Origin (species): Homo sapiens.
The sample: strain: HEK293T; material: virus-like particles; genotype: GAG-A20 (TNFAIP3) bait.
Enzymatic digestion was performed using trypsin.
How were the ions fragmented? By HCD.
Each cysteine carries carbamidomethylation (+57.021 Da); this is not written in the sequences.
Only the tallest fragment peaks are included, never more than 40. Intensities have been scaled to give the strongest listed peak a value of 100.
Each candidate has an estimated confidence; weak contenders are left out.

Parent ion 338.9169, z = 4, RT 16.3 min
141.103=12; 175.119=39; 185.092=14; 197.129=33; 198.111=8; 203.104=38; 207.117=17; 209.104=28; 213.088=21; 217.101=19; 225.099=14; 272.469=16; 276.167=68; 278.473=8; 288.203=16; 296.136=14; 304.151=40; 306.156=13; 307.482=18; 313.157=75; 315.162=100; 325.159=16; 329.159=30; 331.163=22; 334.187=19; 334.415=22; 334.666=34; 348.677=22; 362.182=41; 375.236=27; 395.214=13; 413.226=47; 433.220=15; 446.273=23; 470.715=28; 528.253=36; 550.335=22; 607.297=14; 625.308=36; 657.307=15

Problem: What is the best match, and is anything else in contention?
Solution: [Gln->pyro-Glu]-QLHASHAPDHTR
Conf.: 0.99

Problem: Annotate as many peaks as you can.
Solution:
y_5^2	313.157
y_2	276.167
y_3	413.226
b_3	362.182
y_5-18^2	304.151
y_1	175.119
y_5	625.308
y_4	528.253
parent-18^4 M+1	334.666
a_2	197.129
b_6^2	329.159
y_5^3	209.104
b_9^2	470.715
y_6^2	348.677
y_9^3	331.163
parent-18^4	334.415
int. PD	213.088
a_3	334.187
y_8^3	307.482
y_3^2	207.117
b_6	657.307
b_4	433.220
int. HAS	296.136
int. SH	225.099
y_5-18	607.297
int. PD-28	185.092
int. HAP	306.156
y_3-18	395.214
y_7^3	278.473
y_3-18^2	198.111